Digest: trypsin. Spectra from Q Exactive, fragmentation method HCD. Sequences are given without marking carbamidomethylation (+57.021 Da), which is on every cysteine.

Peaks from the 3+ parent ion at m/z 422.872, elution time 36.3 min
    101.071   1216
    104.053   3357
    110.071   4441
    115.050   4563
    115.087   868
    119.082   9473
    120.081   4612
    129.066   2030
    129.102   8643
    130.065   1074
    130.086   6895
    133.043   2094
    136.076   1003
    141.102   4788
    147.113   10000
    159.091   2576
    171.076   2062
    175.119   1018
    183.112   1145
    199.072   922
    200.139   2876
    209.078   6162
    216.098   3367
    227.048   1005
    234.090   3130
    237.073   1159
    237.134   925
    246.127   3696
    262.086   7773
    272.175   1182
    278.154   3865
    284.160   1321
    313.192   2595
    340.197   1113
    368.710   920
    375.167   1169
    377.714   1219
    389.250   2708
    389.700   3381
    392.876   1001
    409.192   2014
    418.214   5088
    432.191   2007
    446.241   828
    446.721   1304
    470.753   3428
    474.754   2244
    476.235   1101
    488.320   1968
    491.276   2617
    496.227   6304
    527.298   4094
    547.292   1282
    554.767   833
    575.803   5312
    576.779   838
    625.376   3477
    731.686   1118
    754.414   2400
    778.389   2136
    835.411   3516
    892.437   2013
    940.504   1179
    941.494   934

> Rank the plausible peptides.
#1 TCLGPK[GG]SMMK (secure, 99%)

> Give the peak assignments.
y1 147.113
y2 278.154
y3 409.192
y4 496.227
y6 835.411
y6++ 418.214
y7 892.437
y7++ 446.721
b2 262.086
b3 375.167
b4 432.191
y1-H2O 129.102
y1-NH3 130.086
a2 234.090
immonium M 104.053
immonium C(cam) 133.043

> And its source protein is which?
T-complex protein 1 subunit gamma (Cct3, P80318), residues 39 to 48 (other genes whose proteins hold it: 1).